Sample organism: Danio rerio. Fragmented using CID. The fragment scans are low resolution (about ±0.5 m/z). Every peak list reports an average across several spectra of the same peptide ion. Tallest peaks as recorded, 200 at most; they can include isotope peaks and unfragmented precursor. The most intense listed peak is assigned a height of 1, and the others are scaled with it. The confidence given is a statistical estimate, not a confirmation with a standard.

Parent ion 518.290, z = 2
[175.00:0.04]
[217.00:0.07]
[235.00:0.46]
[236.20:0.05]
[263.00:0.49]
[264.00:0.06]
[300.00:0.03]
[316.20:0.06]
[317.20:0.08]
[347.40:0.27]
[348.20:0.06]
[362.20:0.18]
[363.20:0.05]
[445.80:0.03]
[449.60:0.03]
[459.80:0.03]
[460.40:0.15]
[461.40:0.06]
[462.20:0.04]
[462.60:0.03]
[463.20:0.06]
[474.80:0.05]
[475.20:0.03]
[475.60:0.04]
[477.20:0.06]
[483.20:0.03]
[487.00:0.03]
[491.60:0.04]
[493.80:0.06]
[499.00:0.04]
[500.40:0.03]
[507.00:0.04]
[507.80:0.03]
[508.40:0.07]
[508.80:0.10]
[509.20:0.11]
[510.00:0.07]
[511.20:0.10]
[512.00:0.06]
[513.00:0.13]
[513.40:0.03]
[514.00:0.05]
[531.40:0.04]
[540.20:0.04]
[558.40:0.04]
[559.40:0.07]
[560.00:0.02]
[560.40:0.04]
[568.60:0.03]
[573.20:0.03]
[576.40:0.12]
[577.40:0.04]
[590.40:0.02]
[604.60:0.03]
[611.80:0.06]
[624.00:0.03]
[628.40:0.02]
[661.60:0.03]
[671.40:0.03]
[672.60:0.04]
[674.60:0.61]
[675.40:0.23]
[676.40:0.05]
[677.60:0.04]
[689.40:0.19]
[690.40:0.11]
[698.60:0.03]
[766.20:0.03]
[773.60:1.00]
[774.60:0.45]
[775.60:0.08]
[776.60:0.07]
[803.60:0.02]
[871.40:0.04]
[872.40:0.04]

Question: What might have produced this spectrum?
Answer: DFVDVISIK
Estimated confidence: confident

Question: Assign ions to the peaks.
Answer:
- 347.40: y3
- 460.40: y4
- 674.60: y6
- 773.60: y7
- 263.00: b2
- 362.20: b3
- 477.20: b4
- 576.40: b5
- 689.40: b6
- 558.40: b5-H2O
- 671.40: b6-H2O
- 235.00: a2
- 509.20: prec-H2O(2+)
- 363.20: b3 M+1
- 461.40: y4 M+1
- 577.40: b5 M+1
- 675.40: y6 M+1
- 690.40: b6 M+1
- 774.60: y7 M+1